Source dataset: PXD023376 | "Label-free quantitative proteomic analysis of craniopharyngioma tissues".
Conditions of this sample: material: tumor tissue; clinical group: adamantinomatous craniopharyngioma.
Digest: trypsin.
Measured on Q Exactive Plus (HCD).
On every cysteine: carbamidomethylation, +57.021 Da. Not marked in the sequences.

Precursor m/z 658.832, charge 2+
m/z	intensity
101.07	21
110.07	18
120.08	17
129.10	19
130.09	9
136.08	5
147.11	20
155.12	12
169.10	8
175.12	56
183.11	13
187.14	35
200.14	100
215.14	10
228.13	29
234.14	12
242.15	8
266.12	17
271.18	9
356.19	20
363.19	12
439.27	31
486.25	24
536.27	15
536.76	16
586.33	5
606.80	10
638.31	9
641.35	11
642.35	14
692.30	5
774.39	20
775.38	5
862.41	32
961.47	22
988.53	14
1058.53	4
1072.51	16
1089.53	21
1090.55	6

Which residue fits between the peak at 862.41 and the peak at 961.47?
gap=99.06; residue=valine (V); residue mass=99.07

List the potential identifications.
NIQVSHQEFSK (0.99)

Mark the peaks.
147.11 is y1 | 234.14 is y2 | 638.31 is y5 | 775.38 is y6 | 862.41 is y7 | 961.47 is y8 | 1089.53 is y9 | 228.13 is b2 | 356.19 is b3 | 129.10 is y1-H2O | 130.09 is y1-NH3 | 1072.51 is y9-NH3 | 536.27 is y9-H2O 2+ | 536.76 is y9-NH3 2+ | 200.14 is a2 | 242.15 is int IQ | 266.12 is int HQ | 101.07 is imm Q | 110.07 is imm H | 120.08 is imm F

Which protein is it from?
Programmed cell death 6-interacting protein (PDCD6IP, Q8WUM4), residues 628 to 638.

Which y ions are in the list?
y1, y2, y5, y6, y7, y8 and y9.

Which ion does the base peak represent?
Assignment for m/z 200.14: a2, i.e. the first 2 residues (NI), charge 1+, minus CO.